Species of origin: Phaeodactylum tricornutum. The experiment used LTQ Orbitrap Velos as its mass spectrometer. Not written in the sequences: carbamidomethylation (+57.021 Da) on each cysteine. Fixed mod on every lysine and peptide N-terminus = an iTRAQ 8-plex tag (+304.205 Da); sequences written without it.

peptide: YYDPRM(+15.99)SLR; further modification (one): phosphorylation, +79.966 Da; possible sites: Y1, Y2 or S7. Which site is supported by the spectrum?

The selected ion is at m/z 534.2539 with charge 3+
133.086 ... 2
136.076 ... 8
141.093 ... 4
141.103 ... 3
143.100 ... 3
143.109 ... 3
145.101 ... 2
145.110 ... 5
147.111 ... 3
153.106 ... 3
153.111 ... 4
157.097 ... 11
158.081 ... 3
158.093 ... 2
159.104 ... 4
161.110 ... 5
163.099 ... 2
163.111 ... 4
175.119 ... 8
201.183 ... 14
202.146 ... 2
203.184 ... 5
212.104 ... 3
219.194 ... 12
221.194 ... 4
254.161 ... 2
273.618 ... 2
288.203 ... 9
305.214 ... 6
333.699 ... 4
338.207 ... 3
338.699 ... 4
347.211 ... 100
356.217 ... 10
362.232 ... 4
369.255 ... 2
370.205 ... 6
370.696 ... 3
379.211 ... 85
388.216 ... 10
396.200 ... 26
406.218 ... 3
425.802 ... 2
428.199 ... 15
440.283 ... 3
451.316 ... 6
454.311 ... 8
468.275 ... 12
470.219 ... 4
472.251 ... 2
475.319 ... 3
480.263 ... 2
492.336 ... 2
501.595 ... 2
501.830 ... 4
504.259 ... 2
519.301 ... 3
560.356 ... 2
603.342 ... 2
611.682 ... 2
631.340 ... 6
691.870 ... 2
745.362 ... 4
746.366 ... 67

Modification site S7, peptide YYDPRM(+15.99)S(+79.97)LR. Agreement with y6^2 at 428.199, b2 at 631.340 and b3 at 746.366 is found for S7 but not for Y2. Checked against y6^2 at 428.199, b1 at 468.275 and b3 at 746.366: S7 fits, no fit for Y1.

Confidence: 98%
Labelled peaks: y1 175.119; y2 288.203; y6^2 428.199; b1 468.275; b2 631.340; b3 746.366; y1-NH3 158.093; y4-H3PO4 504.259; y6-H3PO4^2 379.211; y6-CH4SO^2 396.200; a1 440.283; a2 603.342; precursor-H3PO4^3 501.595; imm Y 136.076; whole tag 305.214